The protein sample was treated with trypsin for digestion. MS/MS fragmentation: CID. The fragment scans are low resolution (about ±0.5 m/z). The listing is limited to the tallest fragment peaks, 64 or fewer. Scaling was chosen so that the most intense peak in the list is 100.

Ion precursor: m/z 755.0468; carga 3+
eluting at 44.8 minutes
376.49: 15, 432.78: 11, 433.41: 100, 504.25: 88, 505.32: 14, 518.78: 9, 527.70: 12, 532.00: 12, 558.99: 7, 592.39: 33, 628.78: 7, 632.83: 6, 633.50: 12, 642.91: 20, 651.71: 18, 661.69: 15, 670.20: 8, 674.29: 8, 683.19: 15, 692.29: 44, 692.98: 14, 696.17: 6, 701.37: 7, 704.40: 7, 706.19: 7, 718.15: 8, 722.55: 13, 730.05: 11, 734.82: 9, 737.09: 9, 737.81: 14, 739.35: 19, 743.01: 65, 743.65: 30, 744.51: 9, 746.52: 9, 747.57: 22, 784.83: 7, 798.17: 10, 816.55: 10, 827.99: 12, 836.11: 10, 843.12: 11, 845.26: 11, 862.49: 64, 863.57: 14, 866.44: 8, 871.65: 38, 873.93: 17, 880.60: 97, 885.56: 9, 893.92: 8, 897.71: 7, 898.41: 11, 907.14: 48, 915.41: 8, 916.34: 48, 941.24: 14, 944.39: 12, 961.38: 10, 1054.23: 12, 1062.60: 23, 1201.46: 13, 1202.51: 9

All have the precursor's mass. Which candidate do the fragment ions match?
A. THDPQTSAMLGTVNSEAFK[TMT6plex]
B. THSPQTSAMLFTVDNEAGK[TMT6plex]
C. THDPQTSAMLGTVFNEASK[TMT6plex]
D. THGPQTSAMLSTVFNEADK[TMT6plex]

B

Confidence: firm, 99%
Annotated peaks: [(376.49, "y1"), (433.41, "y2"), (504.25, "y3"), (505.32, "y3 isotope"), (527.70, "b10++"), (532.00, "y8++"), (592.39, "b11-H2O++"), (633.50, "y4"), (642.91, "b12-H2O++"), (651.71, "b12++"), (692.29, "b13-H2O++"), (701.37, "b13++"), (739.35, "b7"), (747.57, "y5"), (862.49, "y6"), (863.57, "y6 isotope"), (871.65, "b16-H2O++"), (880.60, "b16++"), (907.14, "b17-H2O++"), (916.34, "b17++"), (944.39, "b18++ or y7-NH3"), (961.38, "y7"), (1062.60, "y8"), (1201.46, "b11"), (1202.51, "b11 isotope")]